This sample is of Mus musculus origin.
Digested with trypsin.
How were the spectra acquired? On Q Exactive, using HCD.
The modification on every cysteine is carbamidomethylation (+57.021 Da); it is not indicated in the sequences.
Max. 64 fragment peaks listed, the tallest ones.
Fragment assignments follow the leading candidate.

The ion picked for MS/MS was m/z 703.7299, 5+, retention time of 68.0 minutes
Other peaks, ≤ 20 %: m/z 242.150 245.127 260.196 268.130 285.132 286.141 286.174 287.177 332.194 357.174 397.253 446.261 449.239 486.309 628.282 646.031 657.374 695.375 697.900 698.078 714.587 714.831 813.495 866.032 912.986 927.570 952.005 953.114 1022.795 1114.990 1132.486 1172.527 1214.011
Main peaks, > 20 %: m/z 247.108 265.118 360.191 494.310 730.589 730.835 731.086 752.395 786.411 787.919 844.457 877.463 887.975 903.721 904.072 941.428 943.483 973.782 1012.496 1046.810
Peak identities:
ion	m/z
b2-H2O	247.108
y2	260.196
b2	265.118
int(TIA)	286.174
int(IAF)	332.194
b3-H2O	360.191
y3	397.253
b4	449.239
y4	494.310
y5	657.374
y6	786.411
y20+++	866.032
y21+++	903.721
y22+++	941.428
y23+++	973.782
y8	1012.496
y24+++	1022.795
y9	1172.527
Likeliest peptide: YTIAFPLICAHFVHCVHEM(ox)CPEEYPHLK [fairly confident]
Modifications: oxidation on M19; Chemical formula: C160H232N40O42S4; Precursor error: +0.0 ppm; Explained intensity: 36%; Backbone bonds with an ion: 13 of 27; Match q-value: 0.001; Protein match: Nck-associated protein 1-like (Nckap1l, Q8K1X4); Position in protein: 564-591; Species: Mus musculus; Observed mass: 3513.613 Da; Residues the ladder does not order: Y1-T2, I3-A4, C9-M19, P21-E22, L27-K28